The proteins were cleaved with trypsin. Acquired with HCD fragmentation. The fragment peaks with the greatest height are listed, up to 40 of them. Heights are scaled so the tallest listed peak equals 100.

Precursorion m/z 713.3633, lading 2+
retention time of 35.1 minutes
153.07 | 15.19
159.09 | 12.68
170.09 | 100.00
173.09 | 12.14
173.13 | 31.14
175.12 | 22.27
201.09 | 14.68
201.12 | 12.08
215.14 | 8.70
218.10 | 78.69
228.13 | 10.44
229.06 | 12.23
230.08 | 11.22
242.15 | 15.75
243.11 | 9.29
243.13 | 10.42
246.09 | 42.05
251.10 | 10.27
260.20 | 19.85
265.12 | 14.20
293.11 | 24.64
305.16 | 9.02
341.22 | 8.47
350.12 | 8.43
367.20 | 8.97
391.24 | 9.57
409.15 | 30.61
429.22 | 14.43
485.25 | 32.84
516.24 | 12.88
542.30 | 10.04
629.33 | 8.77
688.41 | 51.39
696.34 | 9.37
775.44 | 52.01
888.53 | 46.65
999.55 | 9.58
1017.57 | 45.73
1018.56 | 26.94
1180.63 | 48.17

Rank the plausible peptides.
1) NMYELSPSLMIK | 99%

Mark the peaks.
[(260.20, "y2+"), (391.24, "y3+"), (688.41, "y6+"), (775.44, "y7+"), (888.53, "y8+"), (1017.57, "y9+"), (1180.63, "y10+"), (246.09, "b2+"), (409.15, "b3+"), (999.55, "y9-H2O+"), (229.06, "b2-NH3+"), (218.10, "a2+"), (173.13, "internal LS-CO"), (201.12, "internal LS"), (215.14, "internal EL-CO"), (243.13, "internal EL"), (265.12, "internal YE-CO"), (293.11, "internal YE"), (429.22, "internal PSLM")]